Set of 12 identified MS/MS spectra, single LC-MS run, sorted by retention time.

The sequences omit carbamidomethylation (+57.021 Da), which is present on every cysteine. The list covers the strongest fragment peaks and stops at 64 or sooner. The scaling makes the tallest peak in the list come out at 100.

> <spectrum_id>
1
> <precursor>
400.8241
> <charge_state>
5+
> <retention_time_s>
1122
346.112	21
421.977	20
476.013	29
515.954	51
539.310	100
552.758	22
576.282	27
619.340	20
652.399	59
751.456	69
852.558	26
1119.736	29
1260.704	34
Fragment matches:
- 539.31: y4
- 751.46: y6
- 652.40: y5
- 515.95: y13 3+
Best match: VAFHHATKEEVVIHNIR
Certainty: 90%
Intensity explained: 55%

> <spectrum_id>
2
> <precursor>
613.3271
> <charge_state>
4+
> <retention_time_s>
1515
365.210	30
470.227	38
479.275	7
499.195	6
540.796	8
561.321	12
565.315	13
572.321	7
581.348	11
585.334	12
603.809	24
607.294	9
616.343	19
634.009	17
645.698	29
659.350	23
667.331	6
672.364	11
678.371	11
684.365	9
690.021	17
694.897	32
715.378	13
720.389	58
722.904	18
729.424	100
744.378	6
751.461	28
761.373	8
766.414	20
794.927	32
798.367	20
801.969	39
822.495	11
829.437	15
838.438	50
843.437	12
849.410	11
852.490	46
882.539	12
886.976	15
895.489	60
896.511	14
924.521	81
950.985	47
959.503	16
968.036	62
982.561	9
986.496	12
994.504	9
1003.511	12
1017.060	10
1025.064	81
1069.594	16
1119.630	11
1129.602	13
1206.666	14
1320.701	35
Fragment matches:
- 729.42: y7
- 1025.06: y20 2+
- 924.52: y18 2+
- 968.04: y19 2+
- 852.49: y16 2+
- 801.97: y15 2+
- 470.23: internal PASVD
- 694.90: y13 2+
- 365.21: y7 2+
- 645.70: y19 3+
- 751.46: y14 2+
- 561.32: y5
- 499.20: b4-NH3
Best match: WSQNSGSTTIGRPVIHPASVDLK
Certainty: 90%
Intensity explained: 43%

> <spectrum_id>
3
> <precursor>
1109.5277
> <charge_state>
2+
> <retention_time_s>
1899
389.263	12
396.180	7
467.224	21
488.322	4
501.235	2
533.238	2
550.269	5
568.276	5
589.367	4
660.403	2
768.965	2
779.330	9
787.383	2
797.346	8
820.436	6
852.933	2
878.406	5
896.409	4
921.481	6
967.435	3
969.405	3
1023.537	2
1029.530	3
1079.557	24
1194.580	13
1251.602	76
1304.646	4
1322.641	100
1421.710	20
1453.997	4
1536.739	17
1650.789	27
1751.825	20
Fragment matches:
- 1322.64: y13
- 1251.60: y12
- 1650.79: y16
- 1079.56: y10
- 467.22: b5
- 1421.71: y14
- 1751.83: y17
- 1536.74: y15
- 1194.58: y11
- 779.33: b8-H2O
- 797.35: b8
- 921.48: y8
- 820.44: y7
- 878.41: b9-H2O
- 550.27: b6-H2O
- 568.28: b6
- 896.41: b9
- 488.32: y4
- 589.37: y5
- 1304.65: y13-H2O
- 967.44: b10
- 660.40: y6
Best match: (pyro)-QVANATNDVAGDGTTCATVLTR
Certainty: 99%
Intensity explained: 90%

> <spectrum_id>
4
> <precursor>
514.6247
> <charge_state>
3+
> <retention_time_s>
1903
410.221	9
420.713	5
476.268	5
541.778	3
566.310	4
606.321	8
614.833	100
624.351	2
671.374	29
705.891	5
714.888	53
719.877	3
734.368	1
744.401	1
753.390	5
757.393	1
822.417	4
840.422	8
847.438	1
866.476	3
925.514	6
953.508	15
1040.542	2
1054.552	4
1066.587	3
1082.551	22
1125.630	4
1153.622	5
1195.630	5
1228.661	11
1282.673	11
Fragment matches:
- 614.83: y10 2+
- 714.89: y12 2+
- 671.37: y11 2+
- 1228.66: y10
- 410.22: y10 3+
- 606.32: y10-NH3 2+
- 753.39: internal PQRLEE
- 476.27: y4
- 1153.62: b10
- 705.89: y12-H2O 2+
- 566.31: y9 2+
- 1125.63: a10
- 1066.59: b9
- 624.35: internal PQRLE
- 847.44: y7
- 734.37: y6
Best match: LSLPQRLEESLEK
Certainty: 99%
Intensity explained: 72%

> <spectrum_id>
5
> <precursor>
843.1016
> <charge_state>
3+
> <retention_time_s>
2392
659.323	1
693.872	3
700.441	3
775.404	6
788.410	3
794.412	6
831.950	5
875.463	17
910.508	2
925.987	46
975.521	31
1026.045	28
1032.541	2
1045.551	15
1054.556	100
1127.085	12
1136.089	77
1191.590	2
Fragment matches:
- 1054.56: y19 2+
- 1136.09: y20 2+
- 925.99: y16 2+
- 975.52: y17 2+
- 1026.05: y18 2+
- 875.46: y15 2+
- 1045.55: y19-H2O 2+
- 1127.09: y20-H2O 2+
- 775.40: y13 2+
- 831.95: y14 2+
- 700.44: y6
- 693.87: y12 2+
- 659.32: b7-H2O
Best match: AGQYGTVTSLYTEANRDLVEAIR
Certainty: 90%
Intensity explained: 96%

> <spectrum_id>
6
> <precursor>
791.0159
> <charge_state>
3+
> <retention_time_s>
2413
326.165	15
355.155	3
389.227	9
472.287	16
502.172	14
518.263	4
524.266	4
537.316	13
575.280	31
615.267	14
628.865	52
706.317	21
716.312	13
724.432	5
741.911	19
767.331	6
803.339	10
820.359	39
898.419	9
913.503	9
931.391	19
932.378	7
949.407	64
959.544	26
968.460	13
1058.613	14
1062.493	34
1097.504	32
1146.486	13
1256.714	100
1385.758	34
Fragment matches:
- 949.41: y8
- 820.36: y7
- 1062.49: y9
- 575.28: y5
- 706.32: y6
- 931.39: y8-H2O
- 502.17: b4
- 615.27: b5
- 1146.49: b10
- 716.31: b6
- 803.34: b7
- 898.42: b8-H2O
- 932.38: y8-NH3
- 518.26: y4
Best match: NEEELTSLDDYIENMGENQK
Certainty: 99%
Intensity explained: 44%
Likely co-fragmented peptide: VPEPTVDETIQILK [z=2] - y8 959.54, b9 968.46, y9 1058.61, y11 1256.71, y12 1385.76

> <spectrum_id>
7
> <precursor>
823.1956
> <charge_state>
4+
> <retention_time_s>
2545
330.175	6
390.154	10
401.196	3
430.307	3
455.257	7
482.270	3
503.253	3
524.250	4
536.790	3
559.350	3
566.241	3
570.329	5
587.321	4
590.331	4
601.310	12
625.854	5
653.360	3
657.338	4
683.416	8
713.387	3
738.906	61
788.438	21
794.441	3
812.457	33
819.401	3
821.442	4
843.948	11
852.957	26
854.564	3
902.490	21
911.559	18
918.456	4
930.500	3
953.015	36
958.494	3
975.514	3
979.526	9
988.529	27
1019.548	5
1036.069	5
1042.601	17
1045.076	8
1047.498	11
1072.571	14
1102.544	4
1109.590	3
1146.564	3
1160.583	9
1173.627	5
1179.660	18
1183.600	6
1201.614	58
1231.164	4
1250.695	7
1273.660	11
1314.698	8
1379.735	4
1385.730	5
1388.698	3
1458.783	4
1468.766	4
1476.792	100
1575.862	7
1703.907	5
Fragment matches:
- 1476.79: y14
- 738.91: y14 2+
- 1201.61: b10
- 953.02: y18 2+
- 812.46: b7
- 988.53: y19 2+
- 852.96: y16 2+
- 902.49: y17 2+
- 788.44: y15 2+
- 911.56: y9
- 1179.66: y11
- 1042.60: y10
- 1072.57: b9
- 601.31: b10 2+
- 843.95: y16-H2O 2+
- 979.53: y19-H2O 2+
- 683.42: b6
- 1045.08: y20 2+
- 1314.70: b11
- 1250.70: y12
- 1575.86: y15
- 455.26: b8 2+
- 1183.60: b10-H2O
- 570.33: b5
- 625.85: y12 2+
- 1036.07: y20-H2O 2+
- 1385.73: b12
- 1173.63: a10
- 1379.74: y13
- 1468.77: b13-H2O
- 1458.78: y14-H2O
- 590.33: y11 2+
- 1109.59: y21 2+
- 794.44: b7-H2O
- 503.25: internal LEPY
- 430.31: y4
- 536.79: b9 2+
- 559.35: y5
- 566.24: internal PEAHM
Best match: VNDKLLEPYEIATVEVPEAHMGPVVELLGK
Certainty: 99%
Intensity explained: 84%

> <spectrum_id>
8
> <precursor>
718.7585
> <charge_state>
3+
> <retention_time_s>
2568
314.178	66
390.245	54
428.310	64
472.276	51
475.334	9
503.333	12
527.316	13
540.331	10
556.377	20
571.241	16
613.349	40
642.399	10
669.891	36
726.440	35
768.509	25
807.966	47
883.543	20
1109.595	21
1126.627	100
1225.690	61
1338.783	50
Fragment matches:
- 1126.63: y10
- 1225.69: y11
- 1338.78: y12
- 807.97: y14 2+
- 613.35: y11 2+
- 669.89: y12 2+
- 726.44: y13 2+
- 1109.60: y10-NH3
- 556.38: y5
- 883.54: y8
- 540.33: b5
Best match: ALELIYLLVNENNVKPLAK
Certainty: 90%
Intensity explained: 58%

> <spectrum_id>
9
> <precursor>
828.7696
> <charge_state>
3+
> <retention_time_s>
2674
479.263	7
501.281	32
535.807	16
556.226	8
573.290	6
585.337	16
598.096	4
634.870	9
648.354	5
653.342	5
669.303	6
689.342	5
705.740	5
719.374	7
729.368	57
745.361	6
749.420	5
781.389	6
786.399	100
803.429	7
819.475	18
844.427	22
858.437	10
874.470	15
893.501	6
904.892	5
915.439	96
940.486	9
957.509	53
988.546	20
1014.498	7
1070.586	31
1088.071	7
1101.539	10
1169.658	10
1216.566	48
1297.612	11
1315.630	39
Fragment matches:
- 786.40: y7
- 915.44: y8
- 729.37: y6
- 957.51: b9
- 1216.57: y11
- 1315.63: y12
- 501.28: y4
- 1070.59: b10
- 844.43: b8
- 1297.61: y12-H2O
- 1169.66: b11
- 1101.54: y10
- 940.49: b9-NH3
- 1014.50: y9
- 745.36: b7
Best match: VLNM(ox)VDGVLLVVDSVEGPMPQTR
Certainty: 99%
Intensity explained: 73%

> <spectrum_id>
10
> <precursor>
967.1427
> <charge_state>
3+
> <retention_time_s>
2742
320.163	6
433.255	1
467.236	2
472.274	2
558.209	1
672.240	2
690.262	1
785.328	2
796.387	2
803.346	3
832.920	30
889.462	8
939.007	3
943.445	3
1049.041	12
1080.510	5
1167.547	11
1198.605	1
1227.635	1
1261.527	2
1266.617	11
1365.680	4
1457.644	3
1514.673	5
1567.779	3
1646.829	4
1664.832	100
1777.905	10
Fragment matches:
- 1664.83: y14
- 832.92: y14 2+
- 1049.04: y18 2+
- 1266.62: y10
- 1167.55: y9
- 1777.91: y15
- 889.46: y15 2+
- 320.16: internal GYV
- 1080.51: y8
- 1646.83: y14-H2O
- 1365.68: y11
- 939.01: y16 2+
- 1567.78: y13
- 943.45: y7
- 803.35: b7
- 796.39: y6
- 785.33: b7-H2O
- 690.26: b6
- 558.21: b5-H2O
Best match: SEETENIGYVIPTTVVSHFLTDYER
Certainty: 99%
Intensity explained: 92%

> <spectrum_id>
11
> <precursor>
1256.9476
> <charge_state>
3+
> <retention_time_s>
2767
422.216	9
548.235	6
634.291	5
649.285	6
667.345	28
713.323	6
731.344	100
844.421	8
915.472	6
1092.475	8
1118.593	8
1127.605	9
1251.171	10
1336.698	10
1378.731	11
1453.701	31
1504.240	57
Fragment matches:
- 731.34: y7
- 1504.24: y28 2+
- 1453.70: y27 2+
- 667.35: y7-CH4SO
- 1378.73: y13
- 1127.61: y11
- 844.42: y8
- 1092.48: b11
- 713.32: y7-H2O
- 649.29: b6
- 915.47: y9
- 548.24: b5
- 634.29: y6
Best match: FVEGDTITGGDLYATVFENTLM(ox)NHLVALPPDAM(ox)GK
Certainty: 90%
Intensity explained: 88%; Organism: Arabidopsis thaliana

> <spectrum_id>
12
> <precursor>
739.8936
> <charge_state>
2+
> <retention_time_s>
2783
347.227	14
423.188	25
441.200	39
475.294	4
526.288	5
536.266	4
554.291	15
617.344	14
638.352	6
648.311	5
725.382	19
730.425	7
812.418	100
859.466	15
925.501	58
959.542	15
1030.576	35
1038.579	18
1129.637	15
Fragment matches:
- 812.42: y7
- 925.50: y8
- 441.20: b4
- 423.19: b4-H2O
- 725.38: y6
- 1038.58: y9
- 554.29: b5
- 347.23: y3
- 638.35: y5
- 526.29: a5
- 475.29: y4
- 536.27: b5-H2O
Best match: (pyro)-QLSELISSYQSLK
Certainty: 99%
Intensity explained: 74%

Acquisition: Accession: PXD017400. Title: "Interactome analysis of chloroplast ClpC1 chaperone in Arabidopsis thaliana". The sample derives from Arabidopsis thaliana. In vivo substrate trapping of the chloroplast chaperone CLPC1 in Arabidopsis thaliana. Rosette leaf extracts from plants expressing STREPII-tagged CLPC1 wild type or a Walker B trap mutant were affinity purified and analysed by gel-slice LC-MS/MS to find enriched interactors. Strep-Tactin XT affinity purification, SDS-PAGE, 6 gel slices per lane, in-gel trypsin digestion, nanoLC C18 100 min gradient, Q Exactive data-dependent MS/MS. Recorded for this sample: material: rosette leaf, StrepTactin affinity eluate. The protease here was trypsin. MS/MS acquired on Q Exactive.